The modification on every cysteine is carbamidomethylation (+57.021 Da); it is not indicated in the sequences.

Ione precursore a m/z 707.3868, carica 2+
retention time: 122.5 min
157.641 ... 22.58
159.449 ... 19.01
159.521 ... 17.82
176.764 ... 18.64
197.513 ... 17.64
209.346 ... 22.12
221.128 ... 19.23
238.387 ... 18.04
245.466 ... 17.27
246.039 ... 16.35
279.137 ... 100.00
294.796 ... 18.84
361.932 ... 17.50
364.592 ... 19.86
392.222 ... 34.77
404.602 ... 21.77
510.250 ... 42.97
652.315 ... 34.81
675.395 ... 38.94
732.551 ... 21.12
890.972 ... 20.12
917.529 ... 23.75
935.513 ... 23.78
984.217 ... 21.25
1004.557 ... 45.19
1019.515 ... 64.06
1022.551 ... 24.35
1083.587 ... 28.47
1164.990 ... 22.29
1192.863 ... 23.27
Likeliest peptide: IHELLTK(succ)SLM(ox)L - 40%
Precursor neutral mass: 1412.759 Da
Peak assignments:
mz,ion
279.14,y2
1004.56,b8-H2O
392.22,y3
1022.55,b8
935.51,b7

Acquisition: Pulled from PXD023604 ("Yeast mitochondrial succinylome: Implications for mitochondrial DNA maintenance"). The sample comes from Saccharomyces cerevisiae. Conditions of this sample: material: mitochondria (mitoplasts); genotype: wild type; extract: anti-succinyllysine enrichment. enzyme=trypsin. Acquired on LTQ Orbitrap Elite with HCD.